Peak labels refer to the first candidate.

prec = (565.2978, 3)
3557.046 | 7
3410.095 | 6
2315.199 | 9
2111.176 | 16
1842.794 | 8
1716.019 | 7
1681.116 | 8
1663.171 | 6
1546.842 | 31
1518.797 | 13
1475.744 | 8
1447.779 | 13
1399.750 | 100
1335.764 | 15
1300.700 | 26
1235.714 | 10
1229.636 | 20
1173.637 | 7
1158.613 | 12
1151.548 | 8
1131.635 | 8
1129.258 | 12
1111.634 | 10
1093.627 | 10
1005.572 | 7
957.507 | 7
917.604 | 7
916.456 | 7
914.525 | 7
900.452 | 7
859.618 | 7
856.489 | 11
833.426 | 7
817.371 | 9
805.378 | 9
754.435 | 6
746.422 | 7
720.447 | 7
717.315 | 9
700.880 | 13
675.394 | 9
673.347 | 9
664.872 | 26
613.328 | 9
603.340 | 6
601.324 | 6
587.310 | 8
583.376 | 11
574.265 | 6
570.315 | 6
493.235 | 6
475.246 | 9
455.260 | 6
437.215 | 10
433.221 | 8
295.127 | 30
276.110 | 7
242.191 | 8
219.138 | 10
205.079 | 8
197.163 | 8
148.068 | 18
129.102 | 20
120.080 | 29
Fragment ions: imm. F 120.080, b2 242.191, y2 295.127, b5 583.376, b12 2+ 664.872, b6 720.447, b8 914.525, b10 1158.613, b11 1229.636, b13-CH4SO 1335.764, b13 1399.750, b14 1546.842
ID: KLELVHHGPM[Oxidation]AVAFE
P(correct): 98%
Formula: C77H120N20O21S | Calculated monoisotopic mass: 1692.8658 Da | Mass error: +3.4 ppm | From protein: Dipeptidyl peptidase 1 (CTSC, P53634) | Observed mass: 1692.872 Da

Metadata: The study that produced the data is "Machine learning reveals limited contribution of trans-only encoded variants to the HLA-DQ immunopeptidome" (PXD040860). Taxon: Homo sapiens. Enzyme field: none; sample not digested. Spectrometer: TripleTOF 5600.